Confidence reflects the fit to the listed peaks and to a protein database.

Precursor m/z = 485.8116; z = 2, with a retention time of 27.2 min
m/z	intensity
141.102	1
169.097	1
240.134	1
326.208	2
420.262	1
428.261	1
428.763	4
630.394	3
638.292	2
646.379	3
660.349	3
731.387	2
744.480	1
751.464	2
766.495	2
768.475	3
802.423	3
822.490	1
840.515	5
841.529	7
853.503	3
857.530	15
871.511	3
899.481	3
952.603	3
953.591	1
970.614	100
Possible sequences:
  IARSIARAL | 99%
Modifications: none
Precursor error: +0.3 ppm
Intensity explained: 75%
Bond coverage: 5 of 8
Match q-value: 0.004
Source protein: Lon protease homolog, mitochondrial (LONP1, P36776)
Protein positions: 532-540
Organism: Homo sapiens
Residues whose order the peaks leave open: A2-R3, I5-R7
Peaks accounted for: y6 (630.39), y8 (857.53), b4 (428.26), b7 (768.48), b8++ (420.26), y8-NH3 (840.52), b7-NH3 (751.46), b8-NH3 (822.49), parent (970.61)

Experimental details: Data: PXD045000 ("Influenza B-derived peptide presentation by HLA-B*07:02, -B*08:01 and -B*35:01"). This one is from Homo sapiens. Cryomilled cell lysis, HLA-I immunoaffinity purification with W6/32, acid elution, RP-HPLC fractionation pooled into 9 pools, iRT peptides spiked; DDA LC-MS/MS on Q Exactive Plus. Sample details: strain: C1R.B*07:02; material: B-lymphoblastoid cells; genotype: transfected with HLA-B*07:02; treatment: uninfected; extract: HLA class I peptides immunopurified with W6/32 antibody; fraction: pool 4. These are peptides measured without any protease digest.